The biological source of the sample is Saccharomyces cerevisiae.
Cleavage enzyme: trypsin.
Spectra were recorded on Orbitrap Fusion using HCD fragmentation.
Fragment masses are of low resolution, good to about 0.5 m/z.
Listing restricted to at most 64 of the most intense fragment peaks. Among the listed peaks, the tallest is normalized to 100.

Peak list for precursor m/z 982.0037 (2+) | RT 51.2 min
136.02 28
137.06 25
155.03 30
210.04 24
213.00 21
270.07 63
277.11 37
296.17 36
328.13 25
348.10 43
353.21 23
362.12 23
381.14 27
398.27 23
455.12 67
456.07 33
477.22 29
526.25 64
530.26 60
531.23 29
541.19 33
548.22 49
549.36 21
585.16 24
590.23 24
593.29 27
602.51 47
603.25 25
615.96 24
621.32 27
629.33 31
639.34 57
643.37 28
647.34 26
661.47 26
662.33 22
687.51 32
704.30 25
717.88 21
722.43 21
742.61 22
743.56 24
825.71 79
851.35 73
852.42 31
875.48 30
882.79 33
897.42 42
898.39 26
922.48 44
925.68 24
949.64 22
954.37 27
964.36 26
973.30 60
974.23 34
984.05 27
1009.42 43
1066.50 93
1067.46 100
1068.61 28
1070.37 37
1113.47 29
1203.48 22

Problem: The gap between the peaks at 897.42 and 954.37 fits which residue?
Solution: Subtraction gives 56.95, which matches the residue mass of glycine (G) (57.02).

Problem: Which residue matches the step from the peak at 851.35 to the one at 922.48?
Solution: Peak-to-peak difference 71.13; matches alanine (A), residue mass 71.04.

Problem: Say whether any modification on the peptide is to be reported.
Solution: Yes. The peptide carries the following: a heavy SILAC label on K19.

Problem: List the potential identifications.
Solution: ISIFEAVHGSAPDIAGQDK[Label:13C(6)15N(2)]
Match probability: 99%

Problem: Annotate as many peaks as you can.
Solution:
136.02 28 n/a
137.06 25 n/a
155.03 30 y1
210.04 24 n/a
213.00 21 n/a
270.07 63 y2
277.11 37 n/a
296.17 36 b3-18
328.13 25 n/a
348.10 43 n/a
353.21 23 n/a
362.12 23 n/a
381.14 27 y3-17
398.27 23 y3
455.12 67 y4
456.07 33 n/a
477.22 29 n/a
526.25 64 y5
530.26 60 n/a
531.23 29 n/a
541.19 33 n/a
548.22 49 n/a
549.36 21 n/a
585.16 24 n/a
590.23 24 b5
593.29 27 n/a
602.51 47 y12(2+)
603.25 25 n/a
615.96 24 n/a
621.32 27 y6-18
629.33 31 n/a
639.34 57 y6
643.37 28 b6-18
647.34 26 n/a
661.47 26 n/a
662.33 22 n/a
687.51 32 y14(2+)
704.30 25 n/a
717.88 21 n/a
722.43 21 n/a
742.61 22 n/a
743.56 24 n/a
825.71 79 n/a
851.35 73 y8
852.42 31 y8 iso1
875.48 30 n/a
882.79 33 n/a
897.42 42 b8
898.39 26 b8 iso1
922.48 44 y9
925.68 24 y18(2+)
949.64 22 n/a
954.37 27 b9
964.36 26 n/a
973.30 60 precursor-18(2+)
974.23 34 n/a
984.05 27 n/a
1009.42 43 y10
1066.50 93 y11
1067.46 100 n/a
1068.61 28 n/a
1070.37 37 n/a
1113.47 29 n/a
1203.48 22 y12

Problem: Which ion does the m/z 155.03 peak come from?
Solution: m/z 155.03 is assigned as y1, that is, the last residue (K), charge 1+.

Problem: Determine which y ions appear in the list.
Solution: y1, y2, y3, y4, y5, y6, y8, y9, y10, y11, y12, y14 and y18.